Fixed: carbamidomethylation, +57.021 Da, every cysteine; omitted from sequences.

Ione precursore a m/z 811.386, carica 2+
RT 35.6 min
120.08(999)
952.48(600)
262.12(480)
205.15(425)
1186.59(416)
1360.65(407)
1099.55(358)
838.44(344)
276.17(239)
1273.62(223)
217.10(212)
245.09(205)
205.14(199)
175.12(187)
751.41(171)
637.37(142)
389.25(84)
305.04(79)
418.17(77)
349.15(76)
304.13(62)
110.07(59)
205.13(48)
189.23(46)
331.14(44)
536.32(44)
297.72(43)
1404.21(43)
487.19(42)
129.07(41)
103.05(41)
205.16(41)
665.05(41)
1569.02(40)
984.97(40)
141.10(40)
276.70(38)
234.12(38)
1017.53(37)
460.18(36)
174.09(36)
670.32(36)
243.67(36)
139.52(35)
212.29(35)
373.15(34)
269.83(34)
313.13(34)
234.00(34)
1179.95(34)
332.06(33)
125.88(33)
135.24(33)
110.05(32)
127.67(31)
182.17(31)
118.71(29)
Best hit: FNSSSFNSNTFLTR, very strong
Mods: none; Chemical formula: C71H104N20O24; Intensity explained: 70%; Backbone bonds with an ion: 12 of 13; Source protein: Ran GTPase-activating protein 1 (RANGAP1, P46060); Location: 502-515
Peak assignments:
  175.12 y1
  276.17 y2
  389.25 y3
  536.32 y4
  637.37 y5
  751.41 y6
  838.44 y7
  952.48 y8
  1099.55 y9
  1186.59 y10
  1273.62 y11
  1360.65 y12
  262.12 b2
  349.15 b3
  245.09 b2-NH3
  331.14 b3-H2O
  418.17 b4-H2O
  234.12 a2
  120.08 imm F

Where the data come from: The material is from Homo sapiens. Sample details: strain: U2OS; material: cells; method: Q Exactive HF; fraction: F6. The method of fragmentation was HCD.